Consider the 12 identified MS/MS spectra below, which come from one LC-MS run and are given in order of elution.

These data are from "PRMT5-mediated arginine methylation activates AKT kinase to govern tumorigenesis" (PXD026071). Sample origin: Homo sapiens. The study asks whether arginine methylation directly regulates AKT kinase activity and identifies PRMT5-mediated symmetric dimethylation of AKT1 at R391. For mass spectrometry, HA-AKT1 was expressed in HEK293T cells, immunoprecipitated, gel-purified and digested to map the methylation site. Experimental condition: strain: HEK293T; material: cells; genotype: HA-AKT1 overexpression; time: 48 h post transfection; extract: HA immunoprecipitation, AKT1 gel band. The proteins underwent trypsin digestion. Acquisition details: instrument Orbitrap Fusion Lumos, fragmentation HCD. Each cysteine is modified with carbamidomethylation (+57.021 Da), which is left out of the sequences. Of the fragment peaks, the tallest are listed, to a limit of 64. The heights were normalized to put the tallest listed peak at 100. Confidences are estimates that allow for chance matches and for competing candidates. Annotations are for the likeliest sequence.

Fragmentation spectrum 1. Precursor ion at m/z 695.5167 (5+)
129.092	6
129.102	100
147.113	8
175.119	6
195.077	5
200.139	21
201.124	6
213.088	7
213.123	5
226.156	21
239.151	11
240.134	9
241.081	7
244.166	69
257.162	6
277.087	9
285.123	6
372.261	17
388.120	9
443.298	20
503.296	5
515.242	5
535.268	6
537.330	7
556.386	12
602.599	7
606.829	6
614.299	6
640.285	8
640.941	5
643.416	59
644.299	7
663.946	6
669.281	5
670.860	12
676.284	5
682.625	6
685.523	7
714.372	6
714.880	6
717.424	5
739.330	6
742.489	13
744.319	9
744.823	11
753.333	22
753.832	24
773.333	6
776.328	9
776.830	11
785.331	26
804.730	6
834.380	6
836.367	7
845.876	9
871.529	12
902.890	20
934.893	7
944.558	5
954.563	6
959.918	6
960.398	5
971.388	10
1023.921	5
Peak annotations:
147.113  y1
244.166  y2
372.261  y3
443.298  y4
556.386  y5
643.416  y6
742.489  y7
871.529  y8
257.162  b2
515.242  b4
644.299  b5
773.333  b6
785.331  b13^2+
934.893  b16^2+
776.328  b21^3+
129.102  y1-H2O
226.156  y2-H2O
954.563  y9-CH4SO
239.151  b2-H2O
240.134  b2-NH3
Proposed peptide: KQEEEEM[Oxidation]DFRSGSPSDNSGAEEM[Oxidation]EVSLAKPK
Est. probability: 99%
Also possible: none found

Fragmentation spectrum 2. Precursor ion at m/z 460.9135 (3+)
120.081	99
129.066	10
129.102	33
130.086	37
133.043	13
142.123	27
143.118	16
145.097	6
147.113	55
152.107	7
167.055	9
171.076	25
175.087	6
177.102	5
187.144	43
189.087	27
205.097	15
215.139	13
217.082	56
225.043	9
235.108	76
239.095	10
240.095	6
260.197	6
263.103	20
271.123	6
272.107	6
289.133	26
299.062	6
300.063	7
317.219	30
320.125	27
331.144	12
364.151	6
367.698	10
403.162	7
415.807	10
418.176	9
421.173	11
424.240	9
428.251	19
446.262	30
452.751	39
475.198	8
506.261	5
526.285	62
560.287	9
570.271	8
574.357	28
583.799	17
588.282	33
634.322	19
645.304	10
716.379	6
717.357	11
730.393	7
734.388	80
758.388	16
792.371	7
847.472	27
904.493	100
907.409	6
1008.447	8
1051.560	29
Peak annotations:
147.113  y1
260.197  y2
317.219  y3
446.262  y4
574.357  y5
734.388  y6
367.698  y6^2+
847.472  y7
424.240  y7^2+
904.493  y8
452.751  y8^2+
1051.560  y9
526.285  y9^2+
583.799  y10^2+
634.322  y11^2+
215.139  b2
129.102  y1-H2O
130.086  y1-NH3
428.251  y4-H2O
716.379  y6-H2O
717.357  y6-NH3
187.144  a2
177.102  internal FG-CO
189.087  internal TD-CO
205.097  internal FG
217.082  internal TD
235.108  internal DF-CO
263.103  internal DF
289.133  internal CK
320.125  internal DFG
331.144  internal GLC
364.151  internal TDF
418.176  internal CKE
421.173  internal TDFG
475.198  internal CKEG
120.081  Imm-F
133.043  Imm-C(cam)
Proposed peptide: ITDFGLCKEGIK
Est. probability: 99%
Also possible: none found

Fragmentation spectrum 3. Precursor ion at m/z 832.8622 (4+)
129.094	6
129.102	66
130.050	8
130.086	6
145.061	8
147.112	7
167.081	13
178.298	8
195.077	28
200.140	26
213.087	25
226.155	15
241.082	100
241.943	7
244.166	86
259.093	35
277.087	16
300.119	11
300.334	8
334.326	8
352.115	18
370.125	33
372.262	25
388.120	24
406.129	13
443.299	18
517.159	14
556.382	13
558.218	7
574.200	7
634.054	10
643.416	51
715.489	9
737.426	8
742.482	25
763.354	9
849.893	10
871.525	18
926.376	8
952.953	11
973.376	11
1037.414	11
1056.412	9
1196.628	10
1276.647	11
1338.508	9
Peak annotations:
147.112  y1
244.166  y2
372.262  y3
443.299  y4
556.382  y5
643.416  y6
742.482  y7
871.525  y8
1276.647  y11
952.953  y18^2+
241.082  b2
370.125  b3
129.102  y1-H2O
130.086  y1-NH3
226.155  y2-H2O
352.115  b3-H2O
213.087  a2
145.061  internal SG
200.140  internal AK
259.093  internal EE
277.087  internal EM[Oxidation]
300.119  internal PSD
388.120  internal EEM[Oxidation]-H2O
406.129  internal EEM[Oxidation]
558.218  internal PSDNSG
Proposed peptide: [Gln->pyro-Glu]-QEEEEM[Oxidation]DFRSGSPSDNSGAEEM[Oxidation]EVSLAKPK
Est. probability: 90%
Also possible: none found

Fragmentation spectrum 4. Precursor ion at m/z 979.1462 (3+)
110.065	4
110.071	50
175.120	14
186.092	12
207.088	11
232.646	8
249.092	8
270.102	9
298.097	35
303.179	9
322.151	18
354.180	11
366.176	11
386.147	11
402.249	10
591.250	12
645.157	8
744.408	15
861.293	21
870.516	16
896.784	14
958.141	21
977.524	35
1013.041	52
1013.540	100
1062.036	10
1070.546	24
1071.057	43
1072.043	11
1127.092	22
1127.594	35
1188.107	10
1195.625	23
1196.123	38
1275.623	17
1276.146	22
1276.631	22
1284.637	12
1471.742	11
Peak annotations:
175.120  y1
303.179  y3
402.249  y4
870.516  y9
977.524  y19^2+
1013.041  y20^2+
1070.546  y21^2+
1127.092  y22^2+
1195.625  y23^2+
1275.623  y24^2+
249.092  b2
386.147  b3
1284.637  y12-NH3
1062.036  y21-NH3^2+
322.151  b3-CH4SO
354.180  internal APAN
366.176  internal HLD
110.071  Imm-H
1013.540  y20^2+ isotope
1071.057  y21^2+ isotope
1127.594  y22^2+ isotope
1196.123  y23^2+ isotope
Proposed peptide: TM[Oxidation]HCHLDAPANAISVCRDAAQVVVAGR
Est. probability: 90%
Also possible: none found

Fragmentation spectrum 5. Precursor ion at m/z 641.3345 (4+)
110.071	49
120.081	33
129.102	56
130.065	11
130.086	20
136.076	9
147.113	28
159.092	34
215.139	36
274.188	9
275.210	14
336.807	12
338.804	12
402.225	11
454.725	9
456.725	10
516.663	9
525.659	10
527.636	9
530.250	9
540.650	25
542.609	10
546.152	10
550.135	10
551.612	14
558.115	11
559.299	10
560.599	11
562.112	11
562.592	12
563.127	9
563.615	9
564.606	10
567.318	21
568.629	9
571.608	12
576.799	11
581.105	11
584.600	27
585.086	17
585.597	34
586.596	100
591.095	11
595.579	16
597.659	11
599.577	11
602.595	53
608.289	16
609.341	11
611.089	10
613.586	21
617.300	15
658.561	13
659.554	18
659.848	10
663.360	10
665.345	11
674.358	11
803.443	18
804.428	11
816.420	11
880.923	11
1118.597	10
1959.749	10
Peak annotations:
147.113  y1
275.210  y2
567.318  y4
803.443  y6
402.225  y6^2+
559.299  y8^2+
617.300  b10^2+
816.420  b13^2+
129.102  y1-H2O
130.086  y1-NH3
608.289  b10-H2O^2+
215.139  a2
110.071  Imm-H
120.081  Imm-F
136.076  Imm-Y
159.092  Imm-W
Proposed peptide: EIM[Oxidation]QHRFFAGIVWQHVYEKK
Est. probability: 90%
Also possible: none found

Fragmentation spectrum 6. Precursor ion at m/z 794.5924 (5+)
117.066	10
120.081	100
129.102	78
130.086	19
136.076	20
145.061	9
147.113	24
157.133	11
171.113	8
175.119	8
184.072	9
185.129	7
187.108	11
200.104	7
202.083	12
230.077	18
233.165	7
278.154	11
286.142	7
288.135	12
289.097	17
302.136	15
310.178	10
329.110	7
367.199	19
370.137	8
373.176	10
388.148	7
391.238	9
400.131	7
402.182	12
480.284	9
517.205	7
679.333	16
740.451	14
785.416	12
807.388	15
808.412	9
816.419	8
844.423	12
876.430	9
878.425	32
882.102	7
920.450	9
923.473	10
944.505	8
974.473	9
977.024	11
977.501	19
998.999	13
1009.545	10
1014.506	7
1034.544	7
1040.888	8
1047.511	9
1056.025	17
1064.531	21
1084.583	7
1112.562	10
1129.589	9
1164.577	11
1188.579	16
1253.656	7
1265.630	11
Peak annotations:
147.113  y1
278.154  y2
391.238  y3
679.333  y5
807.388  y6
878.425  y7
977.501  y8
1064.531  y9
230.077  b2
388.148  b4
1265.630  b22^2+
882.102  b23^3+
129.102  y1-H2O
130.086  y1-NH3
1047.511  y9-NH3
816.419  y14-H2O^2+
370.137  b4-H2O
517.205  b5-H2O
202.083  a2
171.113  internal IG
187.108  internal SV
200.104  internal AQ
289.097  internal QC
402.182  internal CQL
120.081  Imm-F
136.076  Imm-Y
Proposed peptide: NDGTFIGYKERPQDVDQREAPLNNFSVAQCQLMK
Est. probability: 90%
Also possible: none found

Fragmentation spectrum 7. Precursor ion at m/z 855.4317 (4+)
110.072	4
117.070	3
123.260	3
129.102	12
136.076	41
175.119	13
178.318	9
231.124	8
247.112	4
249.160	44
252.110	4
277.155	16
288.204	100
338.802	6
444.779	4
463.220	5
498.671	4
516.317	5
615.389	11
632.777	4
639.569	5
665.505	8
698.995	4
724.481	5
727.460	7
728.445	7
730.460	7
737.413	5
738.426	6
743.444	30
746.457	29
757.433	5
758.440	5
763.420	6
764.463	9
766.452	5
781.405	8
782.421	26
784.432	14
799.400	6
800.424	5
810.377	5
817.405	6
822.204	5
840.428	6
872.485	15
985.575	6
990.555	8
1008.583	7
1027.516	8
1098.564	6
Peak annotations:
175.119  y1
288.204  y2
516.317  y4
615.389  y5
743.444  y7
872.485  y8
985.575  y9
277.155  b2
463.220  b4
249.160  a2
252.110  internal HN
110.072  Imm-H
136.076  Imm-Y
Proposed peptide: YIADKHNM[Oxidation]LGGCPKERAEISM[Oxidation]LEGAVLDIR
Est. probability: 90%
Also possible: none found

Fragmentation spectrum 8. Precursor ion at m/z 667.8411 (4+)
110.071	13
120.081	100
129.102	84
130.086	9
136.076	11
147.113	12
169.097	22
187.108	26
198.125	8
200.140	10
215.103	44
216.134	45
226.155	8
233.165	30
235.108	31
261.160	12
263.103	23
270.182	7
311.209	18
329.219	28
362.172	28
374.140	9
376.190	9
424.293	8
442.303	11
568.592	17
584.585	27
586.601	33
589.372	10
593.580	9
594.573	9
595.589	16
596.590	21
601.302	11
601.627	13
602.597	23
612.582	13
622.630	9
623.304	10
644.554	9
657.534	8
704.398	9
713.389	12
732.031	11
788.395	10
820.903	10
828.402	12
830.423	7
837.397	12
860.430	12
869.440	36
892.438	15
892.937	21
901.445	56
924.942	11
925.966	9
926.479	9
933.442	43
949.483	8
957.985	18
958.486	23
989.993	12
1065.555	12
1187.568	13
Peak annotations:
147.113  y1
713.389  y5
933.442  y14^2+
622.630  y14^3+
989.993  y15^2+
732.031  y17^3+
215.103  b2
362.172  b3
129.102  y1-H2O
130.086  y1-NH3
1187.568  y9-CH4SO
901.445  y14-CH4SO^2+
957.985  y15-CH4SO^2+
187.108  a2
311.209  internal LSK-H2O
329.219  internal LSK
374.140  internal PEM[Oxidation]
376.190  internal DFL
442.303  internal LSKL
110.071  Imm-H
120.081  Imm-F
958.486  y15-CH4SO^2+ isotope
Proposed peptide: VDFLSKLPEM[Oxidation]LKM[Oxidation]FEDRLCHK
Est. probability: 90%
Also possible: none found

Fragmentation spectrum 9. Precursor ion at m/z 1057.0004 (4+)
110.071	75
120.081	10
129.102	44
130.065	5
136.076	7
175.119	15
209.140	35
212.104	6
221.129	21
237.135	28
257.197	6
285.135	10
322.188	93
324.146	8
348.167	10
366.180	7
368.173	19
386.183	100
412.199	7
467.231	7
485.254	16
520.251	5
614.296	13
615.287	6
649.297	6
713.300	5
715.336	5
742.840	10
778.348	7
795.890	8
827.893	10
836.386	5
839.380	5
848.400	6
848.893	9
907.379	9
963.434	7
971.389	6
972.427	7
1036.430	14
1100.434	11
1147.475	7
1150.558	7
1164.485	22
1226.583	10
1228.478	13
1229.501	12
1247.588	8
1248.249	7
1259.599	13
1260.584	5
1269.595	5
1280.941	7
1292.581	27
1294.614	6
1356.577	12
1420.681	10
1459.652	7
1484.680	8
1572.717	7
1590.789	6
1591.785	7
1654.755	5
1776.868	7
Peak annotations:
175.119  y1
322.188  y2
713.300  y5
971.389  y7
1100.434  y8
1228.478  y9
1356.577  y10
1654.755  y13
827.893  y13^2+
1247.588  y31^3+
386.183  b3
485.254  b4
614.296  b5
715.336  b6
1226.583  b10
1484.680  b12
742.840  b12^2+
972.427  b16^2+
520.251  y4-CH4SO
649.297  y5-CH4SO
907.379  y7-CH4SO
1036.430  y8-CH4SO
1164.485  y9-CH4SO
1292.581  y10-CH4SO
1420.681  y11-CH4SO
1590.789  y13-CH4SO
795.890  y13-CH4SO^2+
1269.595  y22-NH3^2+
368.173  b3-H2O
467.231  b4-H2O
963.434  b16-H2O^2+
221.129  a2
209.140  internal HV-CO
237.135  internal HV
257.197  internal KK
285.135  internal FH
348.167  internal HVE-H2O
366.180  internal HVE
110.071  Imm-H
120.081  Imm-F
1591.785  y13-CH4SO isotope
Proposed peptide: TFHVETPEEREEWTTAIQTVADGLKKQEEEEM[Oxidation]DFR
Est. probability: 90%
Also possible: none found

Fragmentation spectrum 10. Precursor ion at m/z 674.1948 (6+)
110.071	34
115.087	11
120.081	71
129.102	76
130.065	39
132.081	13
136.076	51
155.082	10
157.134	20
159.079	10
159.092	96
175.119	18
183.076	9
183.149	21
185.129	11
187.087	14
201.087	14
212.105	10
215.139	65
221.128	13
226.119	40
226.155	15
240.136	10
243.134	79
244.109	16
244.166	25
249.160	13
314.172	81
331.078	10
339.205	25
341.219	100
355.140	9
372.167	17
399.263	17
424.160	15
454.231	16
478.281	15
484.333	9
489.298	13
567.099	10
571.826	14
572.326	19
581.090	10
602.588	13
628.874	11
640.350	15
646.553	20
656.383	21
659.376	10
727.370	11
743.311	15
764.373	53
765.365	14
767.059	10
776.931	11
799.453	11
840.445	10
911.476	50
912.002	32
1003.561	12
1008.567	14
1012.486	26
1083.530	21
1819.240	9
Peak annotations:
244.166  y2
341.219  y3
478.281  y4
764.373  y8
1012.486  y10
1083.530  y11
243.134  b2
314.172  b3
1008.567  b9
572.326  b15^3+
129.102  y1-H2O
226.155  y2-H2O
215.139  a2
157.134  internal AI-CO
183.076  internal EA-H2O
185.129  internal AI
201.087  internal EA
226.119  internal PQ
244.109  internal GW
339.205  internal IPQ
372.167  internal QGW
454.231  internal PQID
110.071  Imm-H
120.081  Imm-F
136.076  Imm-Y
159.092  Imm-W
Proposed peptide: IEAIPQIDKYLKSSKYIAWPLQGWQATFGGGDHPPK
Est. probability: 90%
Also possible: none found

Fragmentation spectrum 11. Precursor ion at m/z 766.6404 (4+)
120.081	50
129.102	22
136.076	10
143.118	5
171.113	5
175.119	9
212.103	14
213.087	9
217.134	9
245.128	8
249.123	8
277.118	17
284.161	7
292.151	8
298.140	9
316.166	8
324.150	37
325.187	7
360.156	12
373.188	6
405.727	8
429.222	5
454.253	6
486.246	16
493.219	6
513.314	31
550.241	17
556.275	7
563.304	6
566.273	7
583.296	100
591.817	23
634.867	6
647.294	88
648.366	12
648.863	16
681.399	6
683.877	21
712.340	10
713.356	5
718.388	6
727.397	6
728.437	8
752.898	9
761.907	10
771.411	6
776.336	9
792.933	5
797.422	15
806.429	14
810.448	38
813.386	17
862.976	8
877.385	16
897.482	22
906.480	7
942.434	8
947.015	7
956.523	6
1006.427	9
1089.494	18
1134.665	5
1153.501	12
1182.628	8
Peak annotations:
175.119  y1
493.219  y5
550.241  y6
647.294  y7
324.150  y7^2+
776.336  y8
877.385  y9
1006.427  y10
1153.501  y11
513.314  b4
681.399  b6
810.448  b7
405.727  b7^2+
454.253  b8^2+
563.304  b10^2+
1182.628  b11
591.817  b11^2+
683.877  b13^2+
727.397  b14^2+
806.429  b16^2+
862.976  b17^2+
906.480  b18^2+
429.222  y5-CH4SO
486.246  y6-CH4SO
583.296  y7-CH4SO
292.151  y7-CH4SO^2+
712.340  y8-CH4SO
813.386  y9-CH4SO
942.434  y10-CH4SO
1089.494  y11-CH4SO
718.388  b14-H2O^2+
761.907  b15-H2O^2+
797.422  b16-H2O^2+
897.482  b18-H2O^2+
947.015  b19-H2O^2+
143.118  internal GL-CO
171.113  internal GL
212.103  internal PGG
213.087  internal DP
217.134  internal PF-CO
245.128  internal PF
249.123  internal FE-CO
277.118  internal FE
298.140  internal PAE
316.166  internal PFA
373.188  internal PFAG
120.081  Imm-F
Proposed peptide: RKLDPAEPFAGLASSALSVFETEPGGGGM[Oxidation]R
Est. probability: 99%
Also possible: none found

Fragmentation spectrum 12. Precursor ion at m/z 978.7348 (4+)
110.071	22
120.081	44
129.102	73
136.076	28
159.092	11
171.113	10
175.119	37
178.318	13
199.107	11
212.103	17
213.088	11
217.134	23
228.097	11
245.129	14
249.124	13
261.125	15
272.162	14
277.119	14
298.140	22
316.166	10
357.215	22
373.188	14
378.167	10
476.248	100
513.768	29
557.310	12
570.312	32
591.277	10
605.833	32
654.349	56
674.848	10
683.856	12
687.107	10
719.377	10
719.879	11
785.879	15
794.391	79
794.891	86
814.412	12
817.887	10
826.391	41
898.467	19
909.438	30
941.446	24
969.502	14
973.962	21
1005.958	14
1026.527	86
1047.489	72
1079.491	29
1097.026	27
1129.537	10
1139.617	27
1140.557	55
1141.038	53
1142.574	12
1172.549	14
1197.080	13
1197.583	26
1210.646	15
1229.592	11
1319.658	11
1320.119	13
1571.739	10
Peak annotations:
175.119  y1
476.248  y4
591.277  y5
826.391  y15^2+
941.446  y17^2+
1005.958  y18^2+
1079.491  y19^2+
1172.549  y21^2+
357.215  b3
654.349  b6
898.467  b8
969.502  b9
1026.527  b10
513.768  b10^2+
1139.617  b11
570.312  b11^2+
1210.646  b12
605.833  b12^2+
1319.658  y11-CH4SO
794.391  y15-CH4SO^2+
817.887  y15-NH3^2+
909.438  y17-CH4SO^2+
973.962  y18-CH4SO^2+
1047.489  y19-CH4SO^2+
683.856  b14-H2O^2+
719.377  b15-H2O^2+
171.113  internal GL
212.103  internal PGG
213.088  internal DP
217.134  internal PF-CO
245.129  internal PF
249.124  internal FE-CO
272.162  internal LAS
277.119  internal FE
298.140  internal PAE
316.166  internal PFA
373.188  internal PFAG
378.167  internal FET
557.310  internal PFAGLA
120.081  Imm-F
159.092  Imm-W
719.879  b15-H2O^2+ isotope
794.891  y15-CH4SO^2+ isotope
Proposed peptide: KLDPAEPFAGLASSALSVFETEPGGGGM[Oxidation]RWFVDTAER
Est. probability: 85%
Also possible: none found